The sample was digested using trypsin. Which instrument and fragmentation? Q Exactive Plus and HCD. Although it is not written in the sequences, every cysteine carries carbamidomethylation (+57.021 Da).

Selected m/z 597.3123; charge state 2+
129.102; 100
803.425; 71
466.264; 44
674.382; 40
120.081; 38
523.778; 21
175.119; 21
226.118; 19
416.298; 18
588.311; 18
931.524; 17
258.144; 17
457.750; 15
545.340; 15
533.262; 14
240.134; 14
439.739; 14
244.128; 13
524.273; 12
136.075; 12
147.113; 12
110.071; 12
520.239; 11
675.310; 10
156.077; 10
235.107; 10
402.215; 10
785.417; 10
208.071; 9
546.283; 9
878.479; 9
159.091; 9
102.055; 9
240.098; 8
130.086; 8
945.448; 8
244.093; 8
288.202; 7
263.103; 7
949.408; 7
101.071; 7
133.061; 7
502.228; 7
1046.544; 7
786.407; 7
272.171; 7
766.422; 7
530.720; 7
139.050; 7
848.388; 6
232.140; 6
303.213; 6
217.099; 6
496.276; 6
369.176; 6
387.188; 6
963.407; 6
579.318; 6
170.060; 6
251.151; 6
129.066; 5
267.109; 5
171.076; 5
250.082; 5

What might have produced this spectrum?
FDKEEEIRK (firm, 99%)

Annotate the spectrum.
102.055 imm. E; 120.081 imm. F; 129.102 y1-H2O; 130.086 y1-NH3; 147.113 y1; 235.107 a2; 240.134 internal KE-H2O; 244.128 internal DK; 258.144 internal KE; 263.103 b2; 303.213 y2; 369.176 internal KEE-H2O; 387.188 internal KEE; 402.215 y6(2+); 416.298 y3; 457.750 y7-NH3(2+); 466.264 y7(2+); 502.228 b4-H2O; 520.239 b4; 523.778 y8(2+); 545.340 y4; 588.311 parent-H2O(2+); 674.382 y5; 785.417 y6-H2O; 803.425 y6; 931.524 y7; 1046.544 y8

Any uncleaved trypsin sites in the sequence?
Cleavage did not occur after K3 and R8; the total is 2.